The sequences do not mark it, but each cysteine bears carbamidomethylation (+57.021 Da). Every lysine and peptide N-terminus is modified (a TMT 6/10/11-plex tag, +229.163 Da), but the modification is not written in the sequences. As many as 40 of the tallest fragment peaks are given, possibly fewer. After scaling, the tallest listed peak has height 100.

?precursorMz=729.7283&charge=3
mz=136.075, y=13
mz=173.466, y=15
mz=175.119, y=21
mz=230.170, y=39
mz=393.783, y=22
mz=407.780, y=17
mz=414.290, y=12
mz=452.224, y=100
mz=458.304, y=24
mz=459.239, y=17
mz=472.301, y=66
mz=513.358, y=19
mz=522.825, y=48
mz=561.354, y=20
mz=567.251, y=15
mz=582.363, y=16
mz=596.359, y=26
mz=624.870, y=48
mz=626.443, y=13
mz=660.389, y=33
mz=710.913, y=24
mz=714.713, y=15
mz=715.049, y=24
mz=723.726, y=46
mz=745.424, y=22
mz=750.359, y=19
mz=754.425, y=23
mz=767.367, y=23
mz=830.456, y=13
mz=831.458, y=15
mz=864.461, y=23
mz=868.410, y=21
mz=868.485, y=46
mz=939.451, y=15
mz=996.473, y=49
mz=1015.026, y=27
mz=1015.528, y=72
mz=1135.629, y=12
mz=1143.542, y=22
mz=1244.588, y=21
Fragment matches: 136.075 [Imm-Y]; 175.119 [y(1)]; 230.170 [cleaved tag]; 407.780 [b(3)++]; 452.224 [y(4)]; 472.301 [b(4)++]; 522.825 [b(5)++]; 567.251 [y(5)]; 596.359 [b(6)++]; 624.870 [b(7)++]; 660.389 [b(8)++]; 710.913 [b(9)++]; 723.726 [precursor-H2O+++]; 745.424 [b(10)-H2O++]; 754.425 [b(10)++]; 767.367 [y(7)]; 868.410 [y(8)]; 868.485 [b(12)++]; 939.451 [y(9)]; 996.473 [y(10)]; 1143.542 [y(11)]; 1244.588 [y(12)]
Best hit: KNLETFGATSIDGGYR
Confidence in the match: 99%
Monoisotopic mass: 2186.1737 Da
Bonds covered: 11 of 15
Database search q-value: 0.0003
Precursor neutral mass: 2186.163 Da
Residues the ladder does not order: K1-L3, G13-Y15

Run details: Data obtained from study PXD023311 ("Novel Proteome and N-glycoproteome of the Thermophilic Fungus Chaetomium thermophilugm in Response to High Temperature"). The sample was taken from Thermochaetoides thermophila. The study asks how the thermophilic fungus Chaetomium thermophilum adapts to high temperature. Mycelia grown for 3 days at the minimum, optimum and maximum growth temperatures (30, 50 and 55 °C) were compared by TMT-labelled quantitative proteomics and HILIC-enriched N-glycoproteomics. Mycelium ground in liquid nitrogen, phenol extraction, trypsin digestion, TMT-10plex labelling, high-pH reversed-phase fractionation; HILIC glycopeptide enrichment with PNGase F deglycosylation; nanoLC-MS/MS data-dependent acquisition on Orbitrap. Conditions of this sample: strain: CGMCC 3.17990; material: mycelium; medium: CCM medium; time: 3 days growth; temperature: 30, 50 and 55 °C mixed in one TMT set; fraction: 11. Digest: trypsin. MS instrument: Q Exactive Plus | fragmentation: HCD.